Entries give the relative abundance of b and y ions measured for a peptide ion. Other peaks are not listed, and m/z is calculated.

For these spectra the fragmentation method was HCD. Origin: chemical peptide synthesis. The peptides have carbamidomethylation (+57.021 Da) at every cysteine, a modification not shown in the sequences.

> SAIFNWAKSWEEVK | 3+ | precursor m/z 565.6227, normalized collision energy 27
147.1128:541 "y(1)",159.0764:2310 "b(2)",246.1812:858 "y(2)",
272.1605:671 "b(3)",419.2289:42 "b(4)",453.2400:98 "y(7)^2",
488.7585:192 "y(8)^2",504.2664:222 "y(4)",581.7982:846 "y(9)^2",
638.8196:2808 "y(10)^2",690.3457:239 "y(5)",712.3539:10000 "y(11)^2",
719.3511:30 "b(6)",768.8959:9312 "y(12)^2",774.8777:28 "b(13)^2",
777.3777:886 "y(6)",804.4145:931 "y(13)^2",905.4727:537 "y(7)",
976.5098:681 "y(8)",1005.5153:34 "b(9)",1162.5891:316 "y(9)",
1276.6321:172 "y(10)"

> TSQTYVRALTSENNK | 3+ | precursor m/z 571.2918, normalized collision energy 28
147.1128:1884 "y(1)",189.0870:2825 "b(2)",261.1557:540 "y(2)",
296.1403:285 "y(5)^2",317.1456:361 "b(3)",375.1987:290 "y(3)",
418.1932:325 "b(4)",516.7753:1092 "y(9)^2",561.3011:1472 "b(10)^2",
566.3094:2184 "y(10)^2",591.2733:958 "y(5)",604.8171:1200 "b(11)^2",
647.8411:4575 "y(11)^2",692.3210:2053 "y(6)",698.3650:10000 "y(12)^2",
726.3599:630 "b(13)^2",762.3943:8687 "y(13)^2",783.3813:493 "b(14)^2",
805.9103:3726 "y(14)^2",907.4632:339 "b(8)"

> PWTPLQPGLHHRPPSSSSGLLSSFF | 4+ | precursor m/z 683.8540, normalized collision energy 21
166.0863:7861 "y(1)",284.1393:1250 "b(2)",313.1547:5542 "y(2)",
385.1870:1377 "b(3)",400.1867:887 "y(3)",487.2187:850 "y(4)",
564.3035:177 "b(10)^2",600.3028:546 "y(5)",619.3198:360 "y(17)^3",
638.3270:3801 "y(18)^3",674.0098:1179 "b(19)^3",711.7045:10000 "b(20)^3",
713.3641:182 "y(20)^3",713.3868:182 "y(6)",749.3992:6245 "b(21)^3",
778.4099:4683 "b(22)^3",807.4205:6802 "b(23)^3",820.4352:305 "b(7)",
851.4523:3696 "b(15)^2",856.4433:2080 "b(24)^3",857.4404:1432 "y(8)",
1005.5132:184 "y(19)^2",1067.0531:381 "b(20)^2",1069.5425:548 "y(20)^2",
1210.6271:248 "b(23)^2"

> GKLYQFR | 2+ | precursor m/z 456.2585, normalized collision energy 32
175.1190:1952 "y(1)",186.1237:4382 "b(2)",299.2078:1525 "b(3)",
322.1874:667 "y(2)",363.7003:112 "y(5)^2",427.7478:806 "y(6)^2",
450.2459:1871 "y(3)",462.2711:145 "b(4)",590.3297:144 "b(5)",
613.3093:7319 "y(4)",726.3933:10000 "y(5)"

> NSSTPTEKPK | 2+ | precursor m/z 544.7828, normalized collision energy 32
147.1128:3801 "y(1)",202.0822:3235 "b(2)",244.1656:1686 "y(2)",
350.2054:2654 "y(6)^2",372.2605:594 "y(3)",699.4036:10000 "y(6)",
800.4512:2463 "y(7)",887.4833:4348 "y(8)",974.5153:525 "y(9)"

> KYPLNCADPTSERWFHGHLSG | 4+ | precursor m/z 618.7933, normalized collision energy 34
163.0713:4190 "y(2)",195.1128:208 "b(3)^2",251.6548:174 "b(4)^2",
276.1554:642 "y(3)",292.1656:3987 "b(2)",304.1510:439 "y(6)^2",
308.6763:2089 "b(5)^2",366.1860:461 "y(9)^3",388.6916:1542 "b(6)^2",
389.2183:1215 "b(3)",413.2143:1834 "y(4)",424.2102:223 "b(7)^2",
470.2358:2610 "y(5)",502.3024:2624 "b(4)",504.2444:2976 "y(13)^3",
542.5867:248 "y(14)^3",548.7754:257 "y(9)^2",607.2947:1363 "y(6)",
616.3453:1593 "b(5)",656.8127:1247 "y(11)^2",707.3365:1958 "y(12)^2",
727.6692:278 "y(19)^3",754.3631:401 "y(7)",755.8629:10000 "y(13)^2",
766.8618:209 "b(13)^2",776.3760:1172 "b(6)",813.3764:2022 "y(14)^2",
848.8950:671 "y(15)^2",928.9103:499 "y(16)^2",940.4424:267 "y(8)",
962.4400:1049 "b(8)",985.9318:390 "y(17)^2"

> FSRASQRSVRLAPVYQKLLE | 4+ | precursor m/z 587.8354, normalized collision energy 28
148.0604:313 "y(1)",261.1445:546 "y(2)",374.2286:44 "y(3)",
391.2088:18 "b(3)",392.5513:38 "b(10)^3",417.2225:26 "b(7)^2",
453.9250:72 "b(12)^3",495.2870:25 "y(8)^2",502.3235:34 "y(4)",
519.2987:134 "b(14)^3",573.6531:281 "b(15)^3",587.3475:589 "y(10)^2",
588.3232:10000 "b(10)^2",616.3394:781 "b(16)^3",630.3821:23 "y(5)",
659.0377:1989 "b(17)^3",696.7324:1193 "b(18)^3",734.4219:235 "y(19)^3",
734.4271:235 "b(19)^3",758.4483:74 "y(13)^2",793.4454:43 "y(6)",
859.9761:26 "b(15)^2",924.0054:46 "b(16)^2"

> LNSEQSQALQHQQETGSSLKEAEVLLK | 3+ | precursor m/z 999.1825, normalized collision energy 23
147.1128:4407 "y(1)",228.1343:3093 "b(2)",260.1969:3452 "y(2)",
472.3493:3074 "y(4)",949.0049:7114 "y(17)^2",977.4485:3230 "b(18)^2",
1013.0342:5625 "y(18)^2",1033.9905:3564 "b(19)^2",1069.5762:7285 "y(19)^2",
1105.0947:5967 "y(20)^2",1169.1240:2534 "y(21)^2",1212.6401:10000 "y(22)^2",
1262.5991:6055 "b(23)^2",1276.6694:2993 "y(23)^2",1368.6754:4490 "b(25)^2",
1374.7838:2581 "y(13)",1384.7067:3813 "y(25)^2",1425.2174:3972 "b(26)^2",
1866.8577:2416 "b(17)"

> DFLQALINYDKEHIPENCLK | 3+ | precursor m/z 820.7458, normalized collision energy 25
147.1128:948 "y(1)",260.1969:280 "y(2)",263.1026:6904 "b(2)",
376.1867:3428 "b(3)",380.6866:334 "y(6)^2",504.2453:1635 "b(4)",
505.7580:518 "y(8)^2",534.2704:456 "y(4)",575.2824:3115 "b(5)",
634.3268:901 "y(10)^2",688.3665:1437 "b(6)",760.3658:10000 "y(6)",
773.3719:873 "y(12)^2",794.3937:4517 "b(13)^2",801.4505:429 "b(7)",
830.3934:4355 "y(13)^2",850.9358:4731 "b(14)^2",873.4499:1343 "y(7)",
886.9354:5474 "y(14)^2",943.4775:5522 "y(15)^2",978.9960:8442 "y(16)^2",
1043.0253:4429 "y(17)^2",1099.5674:1492 "y(18)^2",1101.0203:531 "b(18)^2"